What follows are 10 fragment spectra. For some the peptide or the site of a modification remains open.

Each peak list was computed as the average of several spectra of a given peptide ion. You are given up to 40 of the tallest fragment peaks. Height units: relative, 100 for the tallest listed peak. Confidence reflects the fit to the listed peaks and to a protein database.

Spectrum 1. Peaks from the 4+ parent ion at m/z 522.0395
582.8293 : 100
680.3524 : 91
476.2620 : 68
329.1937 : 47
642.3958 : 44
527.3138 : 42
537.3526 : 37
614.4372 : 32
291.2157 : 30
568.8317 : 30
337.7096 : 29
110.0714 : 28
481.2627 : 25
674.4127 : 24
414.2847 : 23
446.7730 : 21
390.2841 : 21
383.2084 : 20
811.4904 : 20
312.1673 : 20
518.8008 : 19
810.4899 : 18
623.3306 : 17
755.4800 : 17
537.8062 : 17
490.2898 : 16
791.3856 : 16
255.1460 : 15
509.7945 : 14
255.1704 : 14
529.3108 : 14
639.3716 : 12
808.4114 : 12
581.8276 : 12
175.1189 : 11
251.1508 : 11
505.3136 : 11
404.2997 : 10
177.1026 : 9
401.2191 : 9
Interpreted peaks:
mz,ion
175.1189,y1 +R
329.1937,y3 +GP
476.2620,y4 +F
623.3306,y5 +F
312.1673,y5(2+)
680.3524,y6 +G
808.4114,y7 +Q
414.2847,b3 +[iTRAQ4plex]-VVA
642.3958,b5 +ID
755.4800,b6 +L
446.7730,b7(2+) +H
490.2898,b8(2+) +S
518.8008,b9(2+) +G
582.8293,b10(2+) +Q
639.3716,b11(2+) +I
255.1460,y2-NH3
791.3856,y7-NH3
509.7945,b9-H2O(2+)
251.1508,int(LH)
110.0714,imm. H
Plausible peptides:
1. [iTRAQ4plex]-VVAIDLHSGQIQGFFGPR [0.99]
Modifications: an iTRAQ 4-plex tag on the N-terminus | Molecular formula: C93[13C]3H149N26[15N]O25 | Calculated monoisotopic mass: 2084.1289 Da | Residues the ladder does not order: V1-A3, I4-D5, G16-P17

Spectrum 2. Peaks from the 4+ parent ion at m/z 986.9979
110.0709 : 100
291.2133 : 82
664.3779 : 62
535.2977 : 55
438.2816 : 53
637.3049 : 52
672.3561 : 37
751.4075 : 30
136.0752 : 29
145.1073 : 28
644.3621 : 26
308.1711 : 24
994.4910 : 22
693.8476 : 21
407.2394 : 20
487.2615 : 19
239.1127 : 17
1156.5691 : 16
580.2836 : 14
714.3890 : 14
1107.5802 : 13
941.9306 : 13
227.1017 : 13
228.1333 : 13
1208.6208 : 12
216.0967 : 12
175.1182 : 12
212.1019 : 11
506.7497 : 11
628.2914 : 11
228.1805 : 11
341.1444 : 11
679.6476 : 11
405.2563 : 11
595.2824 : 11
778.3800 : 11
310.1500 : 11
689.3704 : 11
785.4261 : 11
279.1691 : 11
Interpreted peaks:
mz,ion
291.2133,y1 +K[iTRAQ4plex]
438.2816,y2 +F
664.3779,y4 +PE
751.4075,y5 +S
994.4910,y7 +NE
1107.5802,y8 +I
1208.6208,y9 +T
308.1711,b1 +[iTRAQ4plex]-Y
407.2394,b2 +V
535.2977,b3 +Q
672.3561,b4 +H
506.7497,b7(2+) +PEN
580.2836,b8(2+) +F
637.3049,b9(2+) +N
693.8476,b10(2+) +I
644.3621,a4
227.1017,int(PE)
228.1333,int(VQ)
239.1127,int(TH)
310.1500,int(THA)
341.1444,int(PEN)
110.0709,imm. H
136.0752,imm. Y
145.1073,whole tag
Plausible peptides:
1. [iTRAQ4plex]-YVQHPENFNILTHALEGYESLHTINESPEFK[iTRAQ4plex] [0.99]
Modifications: an iTRAQ 4-plex tag on the N-terminus and an iTRAQ 4-plex tag on K31 | Molecular formula: C174[13C]6H266N44[15N]2O54 | Calculated monoisotopic mass: 3943.9625 Da | Residues the ladder does not order: P5-N7, L11-H22, N25-E26, P28-E29

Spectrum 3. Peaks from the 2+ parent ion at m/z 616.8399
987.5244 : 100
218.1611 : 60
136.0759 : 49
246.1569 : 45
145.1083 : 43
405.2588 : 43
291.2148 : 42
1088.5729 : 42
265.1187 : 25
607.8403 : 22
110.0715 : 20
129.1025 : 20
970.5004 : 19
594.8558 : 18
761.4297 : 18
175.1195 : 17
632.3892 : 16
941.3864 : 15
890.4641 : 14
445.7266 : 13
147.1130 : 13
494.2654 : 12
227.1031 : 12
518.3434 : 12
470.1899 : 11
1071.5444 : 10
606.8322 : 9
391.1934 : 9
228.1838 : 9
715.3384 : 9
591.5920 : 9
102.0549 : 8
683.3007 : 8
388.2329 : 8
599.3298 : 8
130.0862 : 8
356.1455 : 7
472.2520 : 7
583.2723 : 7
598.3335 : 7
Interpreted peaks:
mz,ion
291.2148,y1 +K[iTRAQ4plex]
405.2588,y2 +N
518.3434,y3 +I
632.3892,y4 +N
761.4297,y5 +E
890.4641,y6 +E
987.5244,y7 +P
494.2654,y7(2+)
246.1569,b1 +[iTRAQ4plex]-T
472.2520,b3 +PE
715.3384,b5 +EN
388.2329,y2-NH3
970.5004,y7-NH3
218.1611,a1
607.8403,precursor-H2O(2+)
227.1031,int(PE)
356.1455,int(PEE)
470.1899,int(PEEN)
583.2723,int(PEENI)
102.0549,imm. E
145.1083,whole tag
Plausible peptides:
1. [iTRAQ4plex]-TPEENINK[iTRAQ4plex] [0.99]
Modifications: an iTRAQ 4-plex tag on the N-terminus and an iTRAQ 4-plex tag on K8 | Molecular formula: C47[13C]6H89N13[15N]2O18 | Calculated monoisotopic mass: 1231.6652 Da | Residues the ladder does not order: none

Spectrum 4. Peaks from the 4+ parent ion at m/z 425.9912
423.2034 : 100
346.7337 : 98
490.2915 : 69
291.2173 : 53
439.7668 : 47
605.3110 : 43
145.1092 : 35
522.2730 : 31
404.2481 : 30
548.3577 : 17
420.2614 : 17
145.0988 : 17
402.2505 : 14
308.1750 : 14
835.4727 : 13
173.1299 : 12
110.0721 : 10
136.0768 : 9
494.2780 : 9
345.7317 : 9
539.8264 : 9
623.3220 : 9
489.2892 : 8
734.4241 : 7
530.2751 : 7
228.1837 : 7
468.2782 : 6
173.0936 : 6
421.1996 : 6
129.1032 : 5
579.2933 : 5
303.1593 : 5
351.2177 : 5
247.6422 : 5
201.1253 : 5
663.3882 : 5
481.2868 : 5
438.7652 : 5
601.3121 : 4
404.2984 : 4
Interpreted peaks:
mz,ion
291.2173,y1 +K[iTRAQ4plex]
420.2614,y2 +E
346.7337,y3(2+) +K[iTRAQ4plex]
404.2481,y4(2+) +D
439.7668,y5(2+) +A
490.2915,y6(2+) +T
539.8264,y7(2+) +V
308.1750,b1 +[iTRAQ4plex]-Y
423.2034,b2 +D
522.2730,b3 +V
623.3220,b4 +T
402.2505,y2-H2O
481.2868,y6-H2O(2+)
605.3110,b4-H2O
494.2780,a3
145.0988,int(TA-CO)
173.0936,int(TA)
173.1299,int(VT-CO)
201.1253,int(VT)
136.0768,imm. Y
145.1092,whole tag
Plausible peptides:
1. [iTRAQ4plex]-YDVTVTADK[iTRAQ4plex]EK[iTRAQ4plex] [0.99]
Modifications: an iTRAQ 4-plex tag on the N-terminus, an iTRAQ 4-plex tag on K9 and an iTRAQ 4-plex tag on K11 | Molecular formula: C67[13C]9H125N16[15N]3O24 | Calculated monoisotopic mass: 1699.9358 Da | Residues the ladder does not order: none

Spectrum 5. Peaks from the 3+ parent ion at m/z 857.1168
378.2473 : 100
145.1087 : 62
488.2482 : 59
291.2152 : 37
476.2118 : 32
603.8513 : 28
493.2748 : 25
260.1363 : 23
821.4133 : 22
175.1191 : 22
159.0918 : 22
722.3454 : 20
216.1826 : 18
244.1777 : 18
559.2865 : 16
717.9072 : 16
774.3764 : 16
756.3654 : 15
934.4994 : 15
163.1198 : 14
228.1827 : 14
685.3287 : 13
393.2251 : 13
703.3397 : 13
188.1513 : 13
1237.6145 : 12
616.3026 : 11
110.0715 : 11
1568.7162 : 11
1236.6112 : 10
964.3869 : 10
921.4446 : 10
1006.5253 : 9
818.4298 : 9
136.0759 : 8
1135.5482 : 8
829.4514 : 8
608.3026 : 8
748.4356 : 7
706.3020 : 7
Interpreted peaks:
mz,ion
291.2152,y1 +K[iTRAQ4plex]
378.2473,y2 +S
493.2748,y3 +D
608.3026,y4 +D
722.3454,y5 +N
821.4133,y6 +V
934.4994,y7 +I
603.8513,y8(2+) +K[iTRAQ4plex]
717.9072,y10(2+) +LD
244.1777,b1 +[iTRAQ4plex]-V
488.2482,b3 +ED
559.2865,b4 +A
616.3026,b5 +G
703.3397,b6 +S
774.3764,b7 +A
921.4446,b8 +F
1135.5482,b10 +VD
818.4298,b13(2+) +LDK[iTRAQ4plex]
685.3287,b6-H2O
756.3654,b7-H2O
216.1826,a1
145.1087,whole tag
Plausible peptides:
1. [iTRAQ4plex]-VEDAGSAFVDLDK[iTRAQ4plex]IVNDDSK[iTRAQ4plex] [0.99]
Modifications: an iTRAQ 4-plex tag on the N-terminus, an iTRAQ 4-plex tag on K13 and an iTRAQ 4-plex tag on K20 | Molecular formula: C103[13C]9H181N26[15N]3O39 | Calculated monoisotopic mass: 2568.3284 Da | Residues the ladder does not order: E2-D3, V9-D10, L11-D12

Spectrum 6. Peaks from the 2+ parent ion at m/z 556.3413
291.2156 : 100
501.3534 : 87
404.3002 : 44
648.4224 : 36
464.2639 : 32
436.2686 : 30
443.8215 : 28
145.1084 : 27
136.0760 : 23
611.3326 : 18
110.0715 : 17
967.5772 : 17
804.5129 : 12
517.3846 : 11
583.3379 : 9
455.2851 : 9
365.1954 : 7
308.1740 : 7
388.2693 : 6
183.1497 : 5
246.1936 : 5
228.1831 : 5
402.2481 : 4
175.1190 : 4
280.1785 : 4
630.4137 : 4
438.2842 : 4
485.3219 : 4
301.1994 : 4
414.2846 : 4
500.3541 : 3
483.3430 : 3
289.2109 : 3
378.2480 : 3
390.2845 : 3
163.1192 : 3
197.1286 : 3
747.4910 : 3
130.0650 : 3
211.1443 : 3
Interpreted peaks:
mz,ion
291.2156,y1 +K[iTRAQ4plex]
404.3002,y2 +L
501.3534,y3 +P
648.4224,y4 +F
747.4910,y5 +V
804.5129,y6 +G
308.1740,b1 +[iTRAQ4plex]-Y
365.1954,b2 +G
464.2639,b3 +V
611.3326,b4 +F
483.3430,y3-H2O
630.4137,y4-H2O
280.1785,a1
436.2686,a3
583.3379,a4
183.1497,int(PL-CO)
211.1443,int(PL)
136.0760,imm. Y
145.1084,whole tag
Plausible peptides:
1. [iTRAQ4plex]-YGVFPLK[iTRAQ4plex] [0.99]
Modifications: an iTRAQ 4-plex tag on the N-terminus and an iTRAQ 4-plex tag on K7 | Molecular formula: C50[13C]6H86N10[15N]2O11 | Calculated monoisotopic mass: 1110.6681 Da | Residues the ladder does not order: none

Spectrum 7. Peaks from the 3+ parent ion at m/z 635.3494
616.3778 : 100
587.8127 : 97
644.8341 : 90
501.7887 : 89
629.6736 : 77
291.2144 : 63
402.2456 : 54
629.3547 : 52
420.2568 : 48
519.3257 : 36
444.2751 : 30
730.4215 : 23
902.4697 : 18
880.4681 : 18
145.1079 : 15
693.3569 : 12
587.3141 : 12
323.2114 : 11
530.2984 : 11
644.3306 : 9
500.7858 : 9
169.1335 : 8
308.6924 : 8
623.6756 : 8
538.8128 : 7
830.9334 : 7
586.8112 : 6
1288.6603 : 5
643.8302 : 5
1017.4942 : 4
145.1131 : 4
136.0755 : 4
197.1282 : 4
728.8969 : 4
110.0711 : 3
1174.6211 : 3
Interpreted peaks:
mz,ion
291.2144,y1 +K[iTRAQ4plex]
420.2568,y2 +E
519.3257,y3 +V
616.3778,y4 +P
308.6924,y4(2+)
730.4215,y5 +N
902.4697,y7 +GD
1017.4942,y8 +D
830.9334,y12(2+)
323.2114,b3(2+) +[iTRAQ4plex]-VEK[iTRAQ4plex]
444.2751,b5(2+) +LE
501.7887,b6(2+) +D
530.2984,b7(2+) +G
1174.6211,b8 +D
587.8127,b8(2+)
1288.6603,b9 +N
644.8341,b9(2+)
693.3569,b10(2+) +P
402.2456,y2-H2O
629.6736,precursor-NH3(3+)
169.1335,int(PV-CO)
197.1282,int(PV)
145.1079,whole tag
Plausible peptides:
1. [iTRAQ4plex]-VEK[iTRAQ4plex]LEDGDNPVEK[iTRAQ4plex] [0.99]
Modifications: an iTRAQ 4-plex tag on the N-terminus, an iTRAQ 4-plex tag on K3 and an iTRAQ 4-plex tag on K13 | Molecular formula: C74[13C]9H138N19[15N]3O28 | Calculated monoisotopic mass: 1903.0264 Da | Residues the ladder does not order: E2-K3, L4-E5

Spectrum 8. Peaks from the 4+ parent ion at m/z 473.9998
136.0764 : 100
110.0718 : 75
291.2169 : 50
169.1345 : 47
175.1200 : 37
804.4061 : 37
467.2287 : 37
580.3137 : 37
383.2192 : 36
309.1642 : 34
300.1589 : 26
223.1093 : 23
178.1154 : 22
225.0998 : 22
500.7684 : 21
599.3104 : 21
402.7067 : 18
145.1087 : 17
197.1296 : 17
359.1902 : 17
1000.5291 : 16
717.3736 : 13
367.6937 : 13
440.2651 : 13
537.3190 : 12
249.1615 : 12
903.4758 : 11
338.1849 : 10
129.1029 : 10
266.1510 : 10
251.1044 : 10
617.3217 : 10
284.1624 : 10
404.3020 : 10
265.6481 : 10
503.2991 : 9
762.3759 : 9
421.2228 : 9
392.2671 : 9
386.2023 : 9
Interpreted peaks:
mz,ion
175.1200,y1 +R
467.2287,y3 +YE
580.3137,y4 +I
717.3736,y5 +H
359.1902,y5(2+)
804.4061,y6 +S
402.7067,y6(2+)
903.4758,y7 +V
1000.5291,y8 +P
500.7684,y8(2+)
383.2192,b2 +[iTRAQ4plex]-TH
265.6481,b3(2+) +F
617.3217,b4 +S
309.1642,b4(2+)
599.3104,b4-H2O
300.1589,b4-H2O(2+)
762.3759,b5-H2O
169.1345,int(PV-CO)
197.1296,int(PV)
223.1093,int(SY-CO)
225.0998,int(SH)
251.1044,int(SY)
266.1510,int(PVS-H2O)
284.1624,int(PVS)
338.1849,int(SHI)
421.2228,int(PVSH)
110.0718,imm. H
136.0764,imm. Y
145.1087,whole tag
Plausible peptides:
1. [iTRAQ4plex]-THFSYLPVSHIYER [0.99]
Modifications: an iTRAQ 4-plex tag on the N-terminus | Molecular formula: C86[13C]3H129N22[15N]O23 | Calculated monoisotopic mass: 1891.9703 Da | Residues the ladder does not order: T1-H2, Y5-L6, Y12-E13

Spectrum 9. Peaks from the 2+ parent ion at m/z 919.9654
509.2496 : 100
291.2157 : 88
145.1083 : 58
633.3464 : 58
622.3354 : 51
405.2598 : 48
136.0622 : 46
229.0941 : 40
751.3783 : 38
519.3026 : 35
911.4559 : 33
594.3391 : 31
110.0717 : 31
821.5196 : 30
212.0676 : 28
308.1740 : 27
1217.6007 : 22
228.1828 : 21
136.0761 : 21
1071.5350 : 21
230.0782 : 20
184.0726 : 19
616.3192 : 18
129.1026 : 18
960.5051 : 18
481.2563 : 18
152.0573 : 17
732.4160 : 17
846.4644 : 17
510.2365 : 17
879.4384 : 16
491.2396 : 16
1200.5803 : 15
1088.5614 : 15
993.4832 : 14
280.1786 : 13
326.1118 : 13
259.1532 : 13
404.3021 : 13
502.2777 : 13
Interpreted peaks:
mz,ion
291.2157,y1 +K[iTRAQ4plex]
405.2598,y2 +N
519.3026,y3 +N
633.3464,y4 +N
732.4160,y5 +V
846.4644,y6 +N
960.5051,y7 +N
1088.5614,y8 +Q
1217.6007,y9 +E
308.1740,b1 +[iTRAQ4plex]-Y
509.2496,b3 +SN
622.3354,b4 +I
751.3783,b5 +E
879.4384,b6 +Q
993.4832,b7 +N
502.2777,y3-NH3
616.3192,y4-NH3
1071.5350,y8-NH3
1200.5803,y9-NH3
491.2396,b3-H2O
280.1786,a1
481.2563,a3
594.3391,a4
911.4559,precursor-NH3(2+)
229.0941,int(NN)
136.0761,imm. Y
145.1083,whole tag
Plausible peptides:
1. [iTRAQ4plex]-YSNIEQNNVNNNK[iTRAQ4plex] [0.99]
Modifications: an iTRAQ 4-plex tag on the N-terminus and an iTRAQ 4-plex tag on K13 | Molecular formula: C71[13C]6H123N23[15N]2O27 | Calculated monoisotopic mass: 1837.9162 Da | Residues the ladder does not order: S2-N3

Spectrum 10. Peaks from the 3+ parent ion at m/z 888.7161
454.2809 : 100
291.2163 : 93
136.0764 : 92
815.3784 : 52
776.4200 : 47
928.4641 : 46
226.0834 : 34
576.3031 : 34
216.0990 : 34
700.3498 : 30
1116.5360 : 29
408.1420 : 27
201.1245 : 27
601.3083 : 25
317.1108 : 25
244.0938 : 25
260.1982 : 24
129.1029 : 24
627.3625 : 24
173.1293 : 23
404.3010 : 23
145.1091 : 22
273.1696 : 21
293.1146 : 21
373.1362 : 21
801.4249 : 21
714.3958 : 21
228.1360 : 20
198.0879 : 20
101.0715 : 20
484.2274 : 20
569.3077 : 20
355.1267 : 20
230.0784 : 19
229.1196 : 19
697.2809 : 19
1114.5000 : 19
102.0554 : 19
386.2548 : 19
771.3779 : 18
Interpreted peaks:
mz,ion
291.2163,y1 +K[iTRAQ4plex]
454.2809,y2 +Y
569.3077,y3 +D
700.3498,y4 +M
815.3784,y5 +D
928.4641,y6 +I
601.3083,b4
771.3779,b6-H3PO4
408.1420,int(YED)
102.0554,imm. E
136.0764,imm. Y
145.1091,whole tag
Plausible peptides:
1. [iTRAQ4plex]-VENNTS[Phospho]MTEYEDVIDMDYK[iTRAQ4plex] [0.40]
2. [iTRAQ4plex]-VENNT[Phospho]SMTEYEDVIDMDYK[iTRAQ4plex] [0.35]
3. [iTRAQ4plex]-VENNTSMT[Phospho]EYEDVIDMDYK[iTRAQ4plex] [0.05]
4. [iTRAQ4plex]-VENNTSMTEY[Phospho]EDVIDMDYK[iTRAQ4plex] [0.05]

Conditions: Derived from Plasmodium falciparum. Precursor fragmentation: HCD.